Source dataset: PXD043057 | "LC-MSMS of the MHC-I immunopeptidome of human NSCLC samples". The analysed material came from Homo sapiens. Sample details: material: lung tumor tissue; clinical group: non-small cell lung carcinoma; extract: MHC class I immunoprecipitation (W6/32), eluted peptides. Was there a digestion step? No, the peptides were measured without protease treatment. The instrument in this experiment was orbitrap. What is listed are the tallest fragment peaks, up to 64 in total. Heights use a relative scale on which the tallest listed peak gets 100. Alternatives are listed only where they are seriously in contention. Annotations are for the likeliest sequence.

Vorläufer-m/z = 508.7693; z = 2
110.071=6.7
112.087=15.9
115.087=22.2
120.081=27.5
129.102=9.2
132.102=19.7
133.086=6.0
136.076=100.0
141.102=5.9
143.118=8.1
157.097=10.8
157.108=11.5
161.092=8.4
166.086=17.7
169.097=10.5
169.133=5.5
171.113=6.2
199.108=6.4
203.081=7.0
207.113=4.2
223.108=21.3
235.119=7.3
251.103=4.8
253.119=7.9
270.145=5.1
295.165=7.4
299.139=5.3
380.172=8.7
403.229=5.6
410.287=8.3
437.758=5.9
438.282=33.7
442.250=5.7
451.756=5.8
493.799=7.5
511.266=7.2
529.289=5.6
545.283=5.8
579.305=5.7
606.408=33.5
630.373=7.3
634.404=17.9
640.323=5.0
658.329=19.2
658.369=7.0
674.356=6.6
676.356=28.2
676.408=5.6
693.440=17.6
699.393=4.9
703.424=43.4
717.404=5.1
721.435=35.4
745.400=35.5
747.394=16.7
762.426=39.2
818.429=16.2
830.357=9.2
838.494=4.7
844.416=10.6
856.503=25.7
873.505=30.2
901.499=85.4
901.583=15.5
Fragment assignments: y(5) = 676.356; F immonium = 120.081; y(1) = 166.086; y(6) = 747.394; y(7) = 818.429; R-NH3 immonium = 112.087; b(2) = 199.108; a(2) = 171.113; y(4) = 579.305; b(3) = 270.145
Match: TPAAPWARF
How sure: fairly high, 90%
Mods: none
Molecular formula: C49H69N13O11
Calculated mass: 1015.5240 Da
Mass error: +0.1 ppm
Share of listed intensity explained: 15%
Bonds covered: 5 of 8
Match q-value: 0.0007
Source protein: Protein DENND6B (DENND6B, Q8NEG7)
Position in protein: 30-38
Taxon: Homo sapiens
Neutral mass: 1015.524 Da
Order not fixed by the main ion series: T1-P2, W6-R8